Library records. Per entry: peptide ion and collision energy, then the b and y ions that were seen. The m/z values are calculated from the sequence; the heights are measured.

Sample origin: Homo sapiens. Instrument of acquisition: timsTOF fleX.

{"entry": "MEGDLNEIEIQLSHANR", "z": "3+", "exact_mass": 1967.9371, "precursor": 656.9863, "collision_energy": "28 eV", "peak_list": [[1309.686, 101, "y11"], [1180.643, 143, "y10"], [1067.559, 231, "y9"], [1031.435, 124, "b9"], [938.517, 195, "y8"], [919.456, 742, "y16^2+"], [902.392, 29, "b8"], [854.934, 999, "y15^2+"], [826.424, 339, "y14^2+"], [825.433, 296, "y7"], [789.308, 120, "b7"], [768.910, 420, "y13^2+"], [712.368, 185, "y12^2+"], [697.374, 199, "y6"], [660.266, 133, "b6"], [655.347, 325, "y11^2+"], [590.825, 195, "y10^2+"], [584.290, 345, "y5"], [546.223, 342, "b5"], [534.283, 260, "y9^2+"], [497.258, 218, "y4"], [469.762, 273, "y8^2+"], [433.139, 238, "b4"], [360.199, 205, "y3"], [349.191, 143, "y6^2+"], [261.090, 228, "b2"]]}

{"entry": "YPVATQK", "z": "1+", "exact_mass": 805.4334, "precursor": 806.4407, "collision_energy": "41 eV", "peak_list": [[660.335, 505, "b6"], [643.377, 388, "y6"], [532.277, 870, "b5"], [447.256, 270, "y4"], [431.229, 129, "b4"], [376.219, 411, "y3"], [275.171, 764, "y2"], [261.123, 999, "b2"]]}

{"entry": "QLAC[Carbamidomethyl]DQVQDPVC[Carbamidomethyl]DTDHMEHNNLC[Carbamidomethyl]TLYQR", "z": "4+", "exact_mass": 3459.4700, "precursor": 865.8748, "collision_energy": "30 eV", "peak_list": [[1058.457, 307, "b9"], [953.487, 908, "y7"], [815.372, 999, "b7"], [716.303, 942, "b6"], [588.245, 420, "b5"]]}

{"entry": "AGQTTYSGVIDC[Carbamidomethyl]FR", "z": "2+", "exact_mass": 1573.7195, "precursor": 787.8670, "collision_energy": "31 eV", "peak_list": [[1400.615, 329, "b13"], [1318.610, 473, "y11"], [1253.547, 138, "b12"], [1217.562, 395, "y10"], [1116.514, 299, "y9"], [1093.516, 293, "b11"], [978.489, 251, "b10"], [953.451, 903, "y8"], [866.419, 898, "y7"], [865.405, 245, "b9"], [809.397, 269, "y6"], [766.337, 455, "b8"], [710.329, 999, "y5"], [709.315, 676, "b7"], [622.283, 359, "b6"], [597.245, 658, "y4"], [482.218, 814, "y3"], [459.220, 395, "b5"], [257.124, 580, "b3"]]}

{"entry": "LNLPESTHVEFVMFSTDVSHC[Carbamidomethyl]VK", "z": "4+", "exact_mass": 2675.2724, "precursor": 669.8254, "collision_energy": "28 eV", "peak_list": [[1409.655, 349, "y12"], [1310.587, 97, "y11"], [1032.478, 359, "y9"], [844.398, 437, "y7"], [683.854, 456, "b12^2+"], [630.303, 718, "y5"], [590.277, 747, "y10^2+"], [543.271, 582, "y4"], [516.743, 514, "y9^2+"], [406.212, 456, "y3"], [228.134, 999, "b2"]]}